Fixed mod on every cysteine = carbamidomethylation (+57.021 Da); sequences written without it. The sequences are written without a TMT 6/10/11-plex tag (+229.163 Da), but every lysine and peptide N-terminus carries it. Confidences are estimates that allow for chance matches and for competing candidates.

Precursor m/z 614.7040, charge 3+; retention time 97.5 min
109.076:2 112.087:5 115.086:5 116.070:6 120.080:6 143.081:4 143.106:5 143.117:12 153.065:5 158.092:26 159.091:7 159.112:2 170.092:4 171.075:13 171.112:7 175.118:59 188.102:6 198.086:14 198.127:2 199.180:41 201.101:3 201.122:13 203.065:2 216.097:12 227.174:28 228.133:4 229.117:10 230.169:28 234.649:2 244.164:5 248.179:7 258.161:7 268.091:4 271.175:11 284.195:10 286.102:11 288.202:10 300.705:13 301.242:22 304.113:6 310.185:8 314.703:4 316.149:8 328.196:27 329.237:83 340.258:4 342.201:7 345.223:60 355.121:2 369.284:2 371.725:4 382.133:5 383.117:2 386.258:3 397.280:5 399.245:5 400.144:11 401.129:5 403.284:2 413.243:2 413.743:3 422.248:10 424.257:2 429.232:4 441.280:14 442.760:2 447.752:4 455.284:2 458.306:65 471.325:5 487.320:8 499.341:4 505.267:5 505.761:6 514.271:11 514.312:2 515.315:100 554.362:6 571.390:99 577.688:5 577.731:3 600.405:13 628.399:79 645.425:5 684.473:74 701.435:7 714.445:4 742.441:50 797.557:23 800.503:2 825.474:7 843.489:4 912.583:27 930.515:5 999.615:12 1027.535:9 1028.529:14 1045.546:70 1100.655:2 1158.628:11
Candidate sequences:
1. VWINTSDIILIGLR, firm
Modifications: only the fixed ones; Monoisotopic mass: 1841.0978 Da; Precursor mass error: -4.1 ppm; Matched intensity: 84%; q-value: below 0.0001; Measured neutral mass: 1841.090 Da
Annotation: {"515.315": "b2", "571.390": "y5", "329.237": "b1", "628.399": "b3", "684.473": "y6", "1045.546": "b7", "458.306": "y4", "345.223": "y3", "175.118": "y1", "742.441": "b4", "199.180": "int. II-CO", "230.169": "cleaved tag", "227.174": "int. II", "328.196": "y3-NH3", "912.583": "y8", "158.092": "y1-NH3", "797.557": "y7", "301.242": "a1", "441.280": "y4-NH3", "198.086": "int. NT-H2O", "1028.529": "b7-NH3", "600.405": "a3", "201.122": "int. DI-CO", "143.117": "int. IG-CO", "216.097": "int. NT", "999.615": "y9", "271.175": "y2-NH3", "286.102": "int. TSD-H2O", "1158.628": "b8", "288.202": "y2", "229.117": "int. DI", "284.195": "int. LIG", "1027.535": "b7-H2O", "316.149": "int. SDI", "487.320": "a2", "825.474": "b5-H2O", "171.112": "int. IG", "342.201": "int. DII", "159.091": "imm(W)", "188.102": "int. NT-CO", "304.113": "int. TSD", "554.362": "y5-NH3", "930.515": "b6", "112.087": "imm(R-NH3)", "397.280": "int. ILIG", "429.232": "int. SDII", "340.258": "int. IIL", "714.445": "a4", "228.133": "int. IN", "843.489": "b5", "1100.655": "y10", "455.284": "int. DIIL", "203.065": "int. SD"}

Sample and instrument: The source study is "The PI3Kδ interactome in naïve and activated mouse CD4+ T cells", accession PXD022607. The sample was prepared from Mus musculus. The sample was digested using trypsin. Fragment spectra were generated by HCD and measured on Q Exactive Plus.